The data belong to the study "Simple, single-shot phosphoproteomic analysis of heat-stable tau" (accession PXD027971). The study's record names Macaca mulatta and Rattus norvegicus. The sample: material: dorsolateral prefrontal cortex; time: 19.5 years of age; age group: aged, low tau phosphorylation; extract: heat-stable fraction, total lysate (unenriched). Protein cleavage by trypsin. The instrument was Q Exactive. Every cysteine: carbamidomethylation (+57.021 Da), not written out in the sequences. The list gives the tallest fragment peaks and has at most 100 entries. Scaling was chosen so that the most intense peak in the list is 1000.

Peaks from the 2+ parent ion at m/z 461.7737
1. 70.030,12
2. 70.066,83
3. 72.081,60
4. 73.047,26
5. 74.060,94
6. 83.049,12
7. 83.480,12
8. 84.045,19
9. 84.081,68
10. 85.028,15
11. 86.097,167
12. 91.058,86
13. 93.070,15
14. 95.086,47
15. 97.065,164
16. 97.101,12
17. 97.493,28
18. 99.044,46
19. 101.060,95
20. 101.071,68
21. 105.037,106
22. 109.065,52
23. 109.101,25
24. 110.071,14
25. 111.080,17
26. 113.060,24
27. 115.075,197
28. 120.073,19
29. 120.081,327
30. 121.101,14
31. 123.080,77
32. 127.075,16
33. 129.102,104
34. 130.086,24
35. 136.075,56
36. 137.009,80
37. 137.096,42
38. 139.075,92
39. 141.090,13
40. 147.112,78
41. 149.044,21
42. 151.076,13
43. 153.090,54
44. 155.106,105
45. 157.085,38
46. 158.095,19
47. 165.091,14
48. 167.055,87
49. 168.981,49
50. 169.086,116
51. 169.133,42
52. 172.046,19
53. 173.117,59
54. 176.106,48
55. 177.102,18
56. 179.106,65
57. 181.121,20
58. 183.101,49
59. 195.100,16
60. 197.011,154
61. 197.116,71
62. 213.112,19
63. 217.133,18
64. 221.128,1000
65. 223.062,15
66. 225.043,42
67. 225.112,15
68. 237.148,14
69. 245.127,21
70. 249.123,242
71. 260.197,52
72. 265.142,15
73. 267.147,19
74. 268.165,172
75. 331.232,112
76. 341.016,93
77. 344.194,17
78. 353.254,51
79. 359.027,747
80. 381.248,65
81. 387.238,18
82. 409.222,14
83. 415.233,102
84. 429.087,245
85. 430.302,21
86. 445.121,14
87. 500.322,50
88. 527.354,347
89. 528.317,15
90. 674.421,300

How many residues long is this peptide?
The peptide has 8 residues.

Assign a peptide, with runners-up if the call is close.
- TFFPVALK	99%

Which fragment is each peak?
221.128: a2+
527.354: y5+
120.081: immonium F
674.421: y6+
249.123: b2+
268.165: int PVA
86.097: immonium L/I
331.232: y3+
129.102: y1-H2O+
415.233: int FPVA
74.060: a1+
70.066: immonium P
147.112: y1+
84.081: immonium K-NH3
381.248: int PVAL
72.081: immonium V
260.197: y2+
130.086: y1-NH3+
430.302: y4+
344.194: int FPV

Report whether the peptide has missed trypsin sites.
No site was missed.

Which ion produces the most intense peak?
The peak at m/z 221.128 comes from a2+, that is, the first 2 residues (TF), charge 1+, minus CO.